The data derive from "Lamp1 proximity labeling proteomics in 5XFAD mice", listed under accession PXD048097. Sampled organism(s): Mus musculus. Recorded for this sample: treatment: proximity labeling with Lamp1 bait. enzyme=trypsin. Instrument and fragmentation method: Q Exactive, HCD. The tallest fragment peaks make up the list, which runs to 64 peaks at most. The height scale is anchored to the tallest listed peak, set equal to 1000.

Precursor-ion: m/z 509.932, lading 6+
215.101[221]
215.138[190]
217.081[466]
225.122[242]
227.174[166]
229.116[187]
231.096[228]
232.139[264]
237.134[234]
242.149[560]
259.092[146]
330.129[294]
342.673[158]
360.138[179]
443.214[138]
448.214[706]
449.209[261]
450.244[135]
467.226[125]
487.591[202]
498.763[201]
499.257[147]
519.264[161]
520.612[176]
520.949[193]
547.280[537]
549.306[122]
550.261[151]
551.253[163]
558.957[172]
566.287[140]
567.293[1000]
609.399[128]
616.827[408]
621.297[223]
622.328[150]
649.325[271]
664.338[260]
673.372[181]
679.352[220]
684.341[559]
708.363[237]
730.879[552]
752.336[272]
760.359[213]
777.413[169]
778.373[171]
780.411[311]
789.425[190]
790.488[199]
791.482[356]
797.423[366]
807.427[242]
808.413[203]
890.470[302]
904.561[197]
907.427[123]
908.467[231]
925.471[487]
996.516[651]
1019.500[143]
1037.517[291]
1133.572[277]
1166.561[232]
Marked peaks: 232.139: y2 +GR, 448.214: y4 +SE, 547.280: y5 +V, 684.341: y6 +H, 342.673: y6²⁺, 797.423: y7 +I, 925.471: y8 +Q, 996.516: y9 +A, 498.763: y9²⁺, 1133.572: y10 +H, 567.293: y10²⁺, 616.827: y11²⁺ +V, 673.372: y12²⁺ +L, 730.879: y13²⁺ +D, 487.591: y13³⁺, 780.411: y14²⁺ +V, 520.612: y14³⁺, 558.957: y15³⁺ +D, 242.149: b2 +LQ, 708.363: b6, 807.427: b7 +V, 908.467: b8 +T, 1037.517: b9 +E, 519.264: b9²⁺, 1166.561: b10 +E, 225.122: b2-NH3, 789.425: b7-H2O, 890.470: b8-H2O, 1019.500: b9-H2O, 215.101: int DV, 215.138: int IT, 217.081: int TD, 229.116: int VE, 231.096: int TE, 237.134: int VH, 259.092: int EE, 330.129: int DVD, 360.138: int TEE, 443.214: int DVDL, 450.244: int HAQI, 467.226: int VEHT, 520.949: y14³⁺ M+1
Hits:
1. LQVEHTVTEEITDVDLVHAQIHVSEGR [high]
Modified residues: none; Calculated mass: 3053.5418 Da; Matched intensity: 75%; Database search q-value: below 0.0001; Observed mass: 3053.548 Da